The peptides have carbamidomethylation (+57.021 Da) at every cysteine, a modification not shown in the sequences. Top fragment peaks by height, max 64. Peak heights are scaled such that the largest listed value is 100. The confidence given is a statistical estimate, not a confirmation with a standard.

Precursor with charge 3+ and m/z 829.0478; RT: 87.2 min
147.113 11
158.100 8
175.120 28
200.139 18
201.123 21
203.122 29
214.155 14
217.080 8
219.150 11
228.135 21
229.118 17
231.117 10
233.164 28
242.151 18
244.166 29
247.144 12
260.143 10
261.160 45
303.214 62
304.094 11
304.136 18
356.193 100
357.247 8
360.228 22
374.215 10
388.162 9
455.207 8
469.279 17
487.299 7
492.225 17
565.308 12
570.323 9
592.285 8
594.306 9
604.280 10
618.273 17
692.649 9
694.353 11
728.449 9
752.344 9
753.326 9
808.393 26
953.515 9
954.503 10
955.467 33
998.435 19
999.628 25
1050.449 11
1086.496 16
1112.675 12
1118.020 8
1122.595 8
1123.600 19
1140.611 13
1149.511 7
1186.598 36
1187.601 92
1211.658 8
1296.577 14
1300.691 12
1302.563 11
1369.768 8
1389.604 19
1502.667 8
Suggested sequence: MVSHYIHDLSSEMFNEFDKR [99%]
Modifications: none; Formula: C109H161N29O34S2; Calculated mass: 2484.1202 Da; Precursor mass error: +0.5 ppm; Measured neutral mass: 2484.122 Da
Marked peaks:
y1	175.120
a2	203.122
b2	231.117
y2	303.214
internal-SHY	388.162
b4	455.207
b8(2+)	492.225
y4	565.308
b10(2+)	592.285
b5	618.273
y5	694.353
y18(3+)	752.344
y6	808.393
y7	955.467
y8	1086.496
y10	1302.563
y11	1389.604
y12	1502.667

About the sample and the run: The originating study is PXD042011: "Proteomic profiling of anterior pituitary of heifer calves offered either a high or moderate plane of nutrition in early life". Sample organism: Bos taurus. Sample conditions: material: anterior pituitary; time: 21 weeks of age. The digestion used trypsin. Measured on Q Exactive HF (HCD).